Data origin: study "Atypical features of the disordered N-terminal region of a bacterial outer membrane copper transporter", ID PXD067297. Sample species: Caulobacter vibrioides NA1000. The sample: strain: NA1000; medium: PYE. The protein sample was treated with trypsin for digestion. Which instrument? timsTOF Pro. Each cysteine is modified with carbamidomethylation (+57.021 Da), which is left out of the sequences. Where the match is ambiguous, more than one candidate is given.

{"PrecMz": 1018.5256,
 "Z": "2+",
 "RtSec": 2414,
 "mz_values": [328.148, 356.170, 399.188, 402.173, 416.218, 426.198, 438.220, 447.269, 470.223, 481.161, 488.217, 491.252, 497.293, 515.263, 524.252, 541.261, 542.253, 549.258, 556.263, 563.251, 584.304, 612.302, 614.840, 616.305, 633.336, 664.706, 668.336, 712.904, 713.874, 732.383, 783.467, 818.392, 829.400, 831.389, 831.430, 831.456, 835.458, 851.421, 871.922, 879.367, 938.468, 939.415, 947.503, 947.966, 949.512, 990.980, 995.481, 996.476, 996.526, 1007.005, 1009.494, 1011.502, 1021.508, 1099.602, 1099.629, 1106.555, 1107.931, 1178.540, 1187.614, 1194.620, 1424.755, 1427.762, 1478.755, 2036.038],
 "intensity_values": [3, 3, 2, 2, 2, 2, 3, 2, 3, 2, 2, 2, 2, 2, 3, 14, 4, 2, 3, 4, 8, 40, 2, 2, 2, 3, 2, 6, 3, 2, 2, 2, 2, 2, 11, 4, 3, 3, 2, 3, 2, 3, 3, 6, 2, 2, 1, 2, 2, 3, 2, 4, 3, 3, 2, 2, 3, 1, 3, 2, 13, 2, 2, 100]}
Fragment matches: y5 = 633.34, y7 +PT = 831.43, y14 = 1424.76, y19^2 = 947.50, b5 = 470.22, b6 +A = 541.26, b7 +A = 612.30, b10 +PAA = 851.42, b11 +S = 938.47, b12 +G = 995.48, y5-NH3 = 616.31, y11-H2O^2 = 584.30, y15-NH3 = 1478.76, b14-H2O = 1187.61, precursor = 2036.04, internal PTE = 328.15, internal APTE = 399.19
Putative peptide: AAPTEAAPAASGPLPTPVFDR (fairly high, 90%)
PTMs: none | Chemical formula: C91H142N24O29 | Theoretical neutral mass: 2035.0375 Da | Mass error: -0.4 ppm | Explained intensity: 64% | Stretches of unproven order: P3-E5, P8-A10, P13-L14, P15-T16, P17-R21